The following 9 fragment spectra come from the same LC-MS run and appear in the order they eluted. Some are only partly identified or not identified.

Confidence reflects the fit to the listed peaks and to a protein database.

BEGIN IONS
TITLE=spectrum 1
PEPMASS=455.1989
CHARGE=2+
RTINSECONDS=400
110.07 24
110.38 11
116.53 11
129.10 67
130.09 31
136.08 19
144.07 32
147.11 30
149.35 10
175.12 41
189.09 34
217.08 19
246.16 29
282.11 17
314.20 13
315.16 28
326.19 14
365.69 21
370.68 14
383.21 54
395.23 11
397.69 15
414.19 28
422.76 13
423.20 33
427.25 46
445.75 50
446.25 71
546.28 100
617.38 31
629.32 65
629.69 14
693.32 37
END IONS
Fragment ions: y1 +R = 175.12, y2 +A = 246.16, y3 +H = 383.21, y4 +Y = 546.28, y5 +M(ox) = 693.32, y6++ +T = 397.69, b2 +DT = 217.08, y5-CH4SO = 629.32, y6-CH4SO++ = 365.69, a2 = 189.09, prec-CH4SO++ = 423.20, Imm-H = 110.07, Imm-Y = 136.08
Assignment: DTM(ox)YHAR, 0.99

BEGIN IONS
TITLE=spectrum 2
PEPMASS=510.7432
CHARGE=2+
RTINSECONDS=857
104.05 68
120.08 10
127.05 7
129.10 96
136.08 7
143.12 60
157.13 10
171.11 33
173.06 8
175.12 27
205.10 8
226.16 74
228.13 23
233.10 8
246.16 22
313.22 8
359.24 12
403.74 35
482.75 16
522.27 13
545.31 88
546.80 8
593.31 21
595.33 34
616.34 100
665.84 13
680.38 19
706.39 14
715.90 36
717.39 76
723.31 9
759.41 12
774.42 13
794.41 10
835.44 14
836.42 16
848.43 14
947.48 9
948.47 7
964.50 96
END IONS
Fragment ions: y1 +R = 175.12, y2 +A = 246.16, y3 +I = 359.24, y5 +GE = 545.31, y6 +A = 616.34, y7 +T = 717.39, y8 +M = 848.43, b2 +GD = 173.06, Imm-M = 104.05
Assignment: GDMTAGEIAR, 0.99

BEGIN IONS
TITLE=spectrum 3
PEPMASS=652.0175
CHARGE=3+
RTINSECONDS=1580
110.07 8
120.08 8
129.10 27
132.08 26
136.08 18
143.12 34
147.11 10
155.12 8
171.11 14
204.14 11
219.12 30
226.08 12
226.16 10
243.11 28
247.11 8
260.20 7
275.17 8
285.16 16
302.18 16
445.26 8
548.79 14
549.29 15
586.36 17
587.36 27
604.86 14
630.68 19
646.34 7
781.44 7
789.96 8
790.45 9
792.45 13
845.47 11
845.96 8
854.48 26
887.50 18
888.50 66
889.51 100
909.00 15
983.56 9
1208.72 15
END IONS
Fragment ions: y1 +K = 147.11, y2 +I = 260.20, y8 = 983.56, y10 +PK = 1208.72, y10++ = 604.86, y13++ +QEL = 789.96, y14++ +E = 854.48, b2 +M(ox)V = 247.11, y1-H2O = 129.10, y13-NH3++ = 781.44, y14-H2O++ = 845.47, y14-NH3++ = 845.96, a2 = 219.12, prec-CH4SO+++ = 630.68, prec-NH3+++ = 646.34, Imm-F = 120.08, Imm-Y = 136.08
Assignment: M(ox)VEQELPKYFKVGEIK, 0.90

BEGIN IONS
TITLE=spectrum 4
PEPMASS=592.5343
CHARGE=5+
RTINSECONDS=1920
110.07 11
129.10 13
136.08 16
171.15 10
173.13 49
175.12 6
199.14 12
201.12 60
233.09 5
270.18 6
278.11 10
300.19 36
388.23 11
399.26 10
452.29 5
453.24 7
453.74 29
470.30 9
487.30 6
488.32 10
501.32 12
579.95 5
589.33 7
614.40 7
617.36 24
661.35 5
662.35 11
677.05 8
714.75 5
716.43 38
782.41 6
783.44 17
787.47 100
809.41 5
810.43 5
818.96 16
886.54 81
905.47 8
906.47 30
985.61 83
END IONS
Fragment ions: y1 +R = 175.12, y3 +NV = 388.23, y4 +I = 501.32, y5 +L = 614.40, y14++ = 783.44, y15++ +A = 818.96, y19+++ = 677.05, y20+++ +I = 714.75, b22+++ = 782.41, Imm-H = 110.07
Assignment: PM(ox)TITEKILAAHAGLDRVEPGQLINVR, 0.90
Likely also present: TVVVAVETLVR (2+), giving b2 = 201.12, b3 = 300.19, b4 = 399.26, b5 = 470.30, y4 = 488.32, y5 = 617.36, y6 = 716.43, y7 = 787.47, y8 = 886.54, y9 = 985.61

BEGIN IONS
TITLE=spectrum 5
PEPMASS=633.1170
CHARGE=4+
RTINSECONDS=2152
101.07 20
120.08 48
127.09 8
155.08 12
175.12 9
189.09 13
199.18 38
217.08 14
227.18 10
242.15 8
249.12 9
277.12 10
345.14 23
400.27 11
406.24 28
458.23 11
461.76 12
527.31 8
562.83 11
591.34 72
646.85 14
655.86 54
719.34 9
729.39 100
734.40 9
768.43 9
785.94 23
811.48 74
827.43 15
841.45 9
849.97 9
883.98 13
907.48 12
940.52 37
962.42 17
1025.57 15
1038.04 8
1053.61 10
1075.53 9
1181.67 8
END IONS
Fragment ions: y6 = 734.40, y15++ = 827.43, y16++ +I = 883.98, y17++ +L = 940.52, y19++ +GL = 1025.57, y22+++ +GPV = 768.43, b2 +II = 227.18, a2 = 199.18, Imm-Q = 101.07
Assignment: IIGPVGLLIGEHNINIAAM(ox)QVGRK, 0.90
Likely also present: SEQINFDQIFEGAIEPGKEPKR (4+), giving y1 = 175.12, b2 = 217.08, b3 = 345.14, y3 = 400.27, b4 = 458.23, b6 = 719.34, y7 = 811.48, b8 = 962.42, y9 = 1053.61, y11 = 1181.67

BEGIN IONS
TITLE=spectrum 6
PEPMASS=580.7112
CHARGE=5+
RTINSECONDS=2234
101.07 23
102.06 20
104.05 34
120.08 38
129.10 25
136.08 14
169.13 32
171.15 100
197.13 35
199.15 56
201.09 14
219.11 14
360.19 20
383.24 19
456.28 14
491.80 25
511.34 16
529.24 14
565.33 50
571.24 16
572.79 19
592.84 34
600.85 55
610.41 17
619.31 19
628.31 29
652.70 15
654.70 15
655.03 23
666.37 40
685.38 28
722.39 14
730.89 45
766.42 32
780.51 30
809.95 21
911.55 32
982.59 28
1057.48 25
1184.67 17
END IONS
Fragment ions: y3 +HVK = 383.24, y4 +K = 511.34, y5 +V = 610.41, y7 +AV = 780.51, y8 +M = 911.55, y8++ = 456.28, y9 +A = 982.59, y9++ = 491.80, y10++ +F = 565.33, y11++ +A = 600.85, y12++ +M = 666.37, y13++ +E = 730.89, y14++ +A = 766.42, b2 +VV = 199.15, b11++ = 628.31, y1-H2O = 129.10, y13-NH3++ = 722.39, b11-H2O++ = 619.31, a2 = 171.15, int. AE = 201.09, int. AF = 219.11, int. PSEEQ = 571.24, Imm-Q = 101.07, Imm-E = 102.06, Imm-M = 104.05, Imm-F = 120.08
Assignment: VVTEKQPSEEQLAEMAFAMAVVKHVK, 0.99

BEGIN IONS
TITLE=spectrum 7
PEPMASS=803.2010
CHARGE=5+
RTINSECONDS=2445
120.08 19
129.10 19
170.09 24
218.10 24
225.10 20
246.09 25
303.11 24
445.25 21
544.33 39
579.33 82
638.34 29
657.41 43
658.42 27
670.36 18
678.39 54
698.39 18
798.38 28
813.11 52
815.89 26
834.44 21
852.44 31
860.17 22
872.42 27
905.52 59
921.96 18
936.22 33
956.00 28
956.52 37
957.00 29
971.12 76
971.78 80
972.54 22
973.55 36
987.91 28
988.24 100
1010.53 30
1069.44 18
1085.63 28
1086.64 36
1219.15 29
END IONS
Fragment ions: y5 = 579.33, y6 +V = 678.39, y8 +NL = 905.52, b2 +SH = 225.10, b15++ = 815.89, b16++ +L = 872.42, b17++ +V = 921.96, b27+++ = 971.12, Imm-F = 120.08
Assignment: SHM(ox)VMPHGIHATISDLVTQAHVGMDNDPVNLVFSAVR, 0.30; or SHMVM(ox)PHGIHATISDLVTQAHVGMDNDPVNLVFSAVR, 0.30

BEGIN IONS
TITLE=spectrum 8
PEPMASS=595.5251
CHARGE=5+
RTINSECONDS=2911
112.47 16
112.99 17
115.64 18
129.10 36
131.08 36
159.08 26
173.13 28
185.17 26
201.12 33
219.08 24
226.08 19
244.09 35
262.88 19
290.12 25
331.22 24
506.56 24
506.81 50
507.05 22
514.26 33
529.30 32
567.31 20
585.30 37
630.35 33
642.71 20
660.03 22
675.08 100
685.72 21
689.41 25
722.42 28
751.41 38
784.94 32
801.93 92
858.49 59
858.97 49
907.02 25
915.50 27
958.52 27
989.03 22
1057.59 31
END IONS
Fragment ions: y5 = 630.35, y8 +AEK = 958.52, y9 +V = 1057.59, y9++ = 529.30, y13++ = 751.41, y14++ +T = 801.93, b2 +SA = 159.08, b5 +LQN = 514.26, b6 +A = 585.30, y1-H2O = 129.10, a2 = 131.08, int. AAM(ox) = 290.12
Assignment: SALQNAASIAAM(ox)ILTTETLVAEKPEKEK, 0.90

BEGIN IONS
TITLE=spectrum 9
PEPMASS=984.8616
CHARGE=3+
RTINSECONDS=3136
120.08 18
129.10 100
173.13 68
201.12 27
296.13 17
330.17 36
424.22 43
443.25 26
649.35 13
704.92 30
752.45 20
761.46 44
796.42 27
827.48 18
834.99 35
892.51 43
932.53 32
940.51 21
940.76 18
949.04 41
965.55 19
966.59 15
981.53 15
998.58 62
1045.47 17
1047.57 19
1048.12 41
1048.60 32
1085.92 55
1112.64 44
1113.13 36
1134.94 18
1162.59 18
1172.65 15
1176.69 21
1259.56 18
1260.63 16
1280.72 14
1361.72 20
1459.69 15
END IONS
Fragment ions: y5 = 649.35, y9 = 1047.57, y10 +D = 1162.59, y14++ = 796.42, Imm-F = 120.08
Assignment: AVDFGRVLTAMVTPFGKDLAVDFQQAR, 0.60

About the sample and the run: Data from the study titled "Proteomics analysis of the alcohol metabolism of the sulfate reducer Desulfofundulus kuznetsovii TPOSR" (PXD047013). Origin (species): Desulfofundulus sp. TPOSR. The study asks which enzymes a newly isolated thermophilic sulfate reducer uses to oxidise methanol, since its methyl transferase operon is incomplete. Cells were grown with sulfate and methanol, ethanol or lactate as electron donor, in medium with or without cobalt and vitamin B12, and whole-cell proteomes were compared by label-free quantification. The sample: strain: TPOSR (DSM 110707); genome: GCF_011393055.1; material: cells; treatment: lactate (20 mM) as electron donor; time: mid-exponential phase. The enzyme used for digestion was trypsin. Tandem mass spectra were obtained on Orbitrap Exploris 480 by means of HCD fragmentation.